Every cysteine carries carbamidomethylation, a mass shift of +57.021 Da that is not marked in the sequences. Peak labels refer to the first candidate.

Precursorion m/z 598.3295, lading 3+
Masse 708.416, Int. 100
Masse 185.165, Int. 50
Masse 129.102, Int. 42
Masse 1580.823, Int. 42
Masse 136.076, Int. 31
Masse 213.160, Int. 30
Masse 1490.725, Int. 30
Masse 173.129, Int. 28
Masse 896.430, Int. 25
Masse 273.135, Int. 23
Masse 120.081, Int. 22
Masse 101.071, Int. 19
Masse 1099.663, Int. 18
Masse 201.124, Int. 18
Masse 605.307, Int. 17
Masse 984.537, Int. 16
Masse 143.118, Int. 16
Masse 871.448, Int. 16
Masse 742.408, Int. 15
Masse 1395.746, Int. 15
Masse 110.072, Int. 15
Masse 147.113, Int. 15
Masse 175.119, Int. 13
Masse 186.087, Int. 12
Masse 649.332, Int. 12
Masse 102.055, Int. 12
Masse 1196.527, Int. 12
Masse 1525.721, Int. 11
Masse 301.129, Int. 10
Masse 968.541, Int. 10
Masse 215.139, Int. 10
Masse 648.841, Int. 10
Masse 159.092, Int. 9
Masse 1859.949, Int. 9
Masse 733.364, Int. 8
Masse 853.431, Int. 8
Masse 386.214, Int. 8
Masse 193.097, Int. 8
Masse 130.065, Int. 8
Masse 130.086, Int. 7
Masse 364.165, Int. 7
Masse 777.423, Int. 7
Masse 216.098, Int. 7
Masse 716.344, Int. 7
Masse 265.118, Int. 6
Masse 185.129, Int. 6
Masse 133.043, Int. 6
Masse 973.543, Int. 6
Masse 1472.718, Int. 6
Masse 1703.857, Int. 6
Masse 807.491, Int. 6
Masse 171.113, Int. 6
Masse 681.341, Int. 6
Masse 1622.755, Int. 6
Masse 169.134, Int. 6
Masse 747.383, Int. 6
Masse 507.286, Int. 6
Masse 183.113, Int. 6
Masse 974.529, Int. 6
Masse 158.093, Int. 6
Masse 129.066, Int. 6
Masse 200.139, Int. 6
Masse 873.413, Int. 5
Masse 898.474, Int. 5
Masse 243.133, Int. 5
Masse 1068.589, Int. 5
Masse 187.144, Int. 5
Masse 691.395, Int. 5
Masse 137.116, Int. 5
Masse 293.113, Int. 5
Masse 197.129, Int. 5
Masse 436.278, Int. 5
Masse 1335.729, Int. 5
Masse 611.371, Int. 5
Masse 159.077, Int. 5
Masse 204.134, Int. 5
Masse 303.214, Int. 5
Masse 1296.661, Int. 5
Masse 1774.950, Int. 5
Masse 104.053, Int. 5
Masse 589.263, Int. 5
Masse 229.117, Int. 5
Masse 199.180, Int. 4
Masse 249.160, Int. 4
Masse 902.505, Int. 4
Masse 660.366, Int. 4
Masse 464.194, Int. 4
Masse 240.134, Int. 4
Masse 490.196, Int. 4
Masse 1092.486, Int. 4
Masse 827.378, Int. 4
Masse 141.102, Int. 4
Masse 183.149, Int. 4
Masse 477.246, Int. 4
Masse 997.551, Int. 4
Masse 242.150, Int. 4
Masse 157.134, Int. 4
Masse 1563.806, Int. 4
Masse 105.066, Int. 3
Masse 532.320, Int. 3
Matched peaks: {"y1": 175.119, "y3": 386.214, "y6": 708.416, "y7": 807.491, "y11(2+)": 648.841, "y12": 1395.746, "y14": 1580.823, "b2": 213.160, "b8": 873.413, "y1-NH3": 158.093, "y6-NH3": 691.395, "y14-NH3": 1563.806, "a2": 185.165, "int. SCEL": 490.196, "Q immonium": 101.071, "E immonium": 102.055, "C(cam) immonium": 133.043}
Proposed sequence: VLGQVSCELVPPKPNR
How sure: high
Alternative assignments: none in contention
Modifications: only the fixed ones
Molecular formula: C78H133N23O23S
Mass error: +0.1 ppm
Matched intensity: 31%
Cleavages seen: 8 of 15
Protein's organism: Gallus gallus
Precursor neutral mass: 1791.967 Da
Residues the ladder does not order: V1-L2, G3-Q4, S6-E8, P11-K13, P14-N15

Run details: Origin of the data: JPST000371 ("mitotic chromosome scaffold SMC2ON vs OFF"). The biological source of the sample is Gallus gallus. Digestion: trypsin. Instrument = LTQ Orbitrap Velos.